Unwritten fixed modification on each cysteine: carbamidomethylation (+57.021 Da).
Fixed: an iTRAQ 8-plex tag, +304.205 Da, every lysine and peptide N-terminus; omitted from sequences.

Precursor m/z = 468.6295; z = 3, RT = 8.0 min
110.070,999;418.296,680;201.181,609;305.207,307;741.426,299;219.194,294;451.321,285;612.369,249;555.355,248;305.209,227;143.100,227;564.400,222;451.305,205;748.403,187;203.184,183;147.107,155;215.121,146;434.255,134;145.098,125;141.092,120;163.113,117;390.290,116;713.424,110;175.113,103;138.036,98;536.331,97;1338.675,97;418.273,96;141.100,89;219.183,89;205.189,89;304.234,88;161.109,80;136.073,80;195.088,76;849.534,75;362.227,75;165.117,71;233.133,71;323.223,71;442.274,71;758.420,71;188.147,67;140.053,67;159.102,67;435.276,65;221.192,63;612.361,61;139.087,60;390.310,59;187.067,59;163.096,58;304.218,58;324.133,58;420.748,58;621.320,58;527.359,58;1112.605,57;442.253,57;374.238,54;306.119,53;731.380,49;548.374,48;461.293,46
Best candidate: IHGEVLK, near certain, 99%
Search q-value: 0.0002
Precursor neutral mass: 1402.867 Da
Order not shown by the fragments: none
Interpreted peaks:
110.070 → immonium H
306.119 → internal HGE-H2O
324.133 → internal HGE
418.296 → b1+
420.748 → b5++
451.321 → y1+
527.359 → a2+
555.355 → b2+
564.400 → y2+
612.369 → b3+
713.424 → a4+
741.426 → b4+
849.534 → y5+

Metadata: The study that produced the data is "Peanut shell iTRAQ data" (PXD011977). The origin of the sample is Arachis hypogaea. Experimental condition: run type: fraction series; material: shell; extract: high-pH reversed-phase peptide fraction; itraq channels: mixed treatment conditions. The peptides result from digestion with trypsin. The spectra were recorded on TripleTOF 5600.